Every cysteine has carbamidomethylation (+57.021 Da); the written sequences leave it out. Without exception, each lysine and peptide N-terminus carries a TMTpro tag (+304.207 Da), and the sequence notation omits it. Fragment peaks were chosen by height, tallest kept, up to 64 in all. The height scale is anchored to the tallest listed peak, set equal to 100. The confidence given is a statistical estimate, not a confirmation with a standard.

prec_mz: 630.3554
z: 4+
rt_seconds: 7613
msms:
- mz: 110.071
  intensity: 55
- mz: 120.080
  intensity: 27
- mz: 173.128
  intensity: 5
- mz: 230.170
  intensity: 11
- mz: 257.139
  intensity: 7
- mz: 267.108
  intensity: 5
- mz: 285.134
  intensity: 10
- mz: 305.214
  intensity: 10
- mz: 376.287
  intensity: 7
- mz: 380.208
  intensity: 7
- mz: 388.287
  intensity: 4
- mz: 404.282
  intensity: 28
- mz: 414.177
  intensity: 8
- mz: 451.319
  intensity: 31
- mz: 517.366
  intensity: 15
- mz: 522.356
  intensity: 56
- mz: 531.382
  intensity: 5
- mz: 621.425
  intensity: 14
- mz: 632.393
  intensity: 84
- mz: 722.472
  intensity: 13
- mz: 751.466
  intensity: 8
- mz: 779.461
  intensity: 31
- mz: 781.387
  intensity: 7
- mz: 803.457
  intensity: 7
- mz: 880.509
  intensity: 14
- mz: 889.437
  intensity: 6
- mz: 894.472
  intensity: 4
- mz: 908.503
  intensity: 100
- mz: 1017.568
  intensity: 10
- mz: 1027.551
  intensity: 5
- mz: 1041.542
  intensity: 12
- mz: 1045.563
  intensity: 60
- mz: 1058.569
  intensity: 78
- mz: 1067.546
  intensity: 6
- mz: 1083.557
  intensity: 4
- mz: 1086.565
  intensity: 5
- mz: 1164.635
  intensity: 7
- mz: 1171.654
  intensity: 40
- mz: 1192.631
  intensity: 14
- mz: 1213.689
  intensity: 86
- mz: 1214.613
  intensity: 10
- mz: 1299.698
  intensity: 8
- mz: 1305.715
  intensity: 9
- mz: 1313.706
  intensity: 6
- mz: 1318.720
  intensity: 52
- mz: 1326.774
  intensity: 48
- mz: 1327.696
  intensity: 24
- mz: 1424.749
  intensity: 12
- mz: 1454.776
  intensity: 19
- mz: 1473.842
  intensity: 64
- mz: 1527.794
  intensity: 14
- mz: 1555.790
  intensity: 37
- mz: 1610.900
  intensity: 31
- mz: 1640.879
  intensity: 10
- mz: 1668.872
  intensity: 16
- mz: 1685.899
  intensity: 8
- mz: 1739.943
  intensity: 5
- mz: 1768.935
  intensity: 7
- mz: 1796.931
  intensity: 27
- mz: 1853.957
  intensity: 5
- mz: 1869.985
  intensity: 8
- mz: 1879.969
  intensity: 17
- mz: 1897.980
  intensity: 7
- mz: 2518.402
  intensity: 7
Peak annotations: no ion series assigned
Rank 1: no reliable match

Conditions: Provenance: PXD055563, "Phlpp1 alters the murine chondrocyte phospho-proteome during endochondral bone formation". organism=Mus musculus. The sample: material: chondrocytes; extract: total protein (unenriched); fraction: 12. The peptides come from proteins digested with trypsin. The mass spectrometer used for acquisition was Orbitrap Fusion Lumos.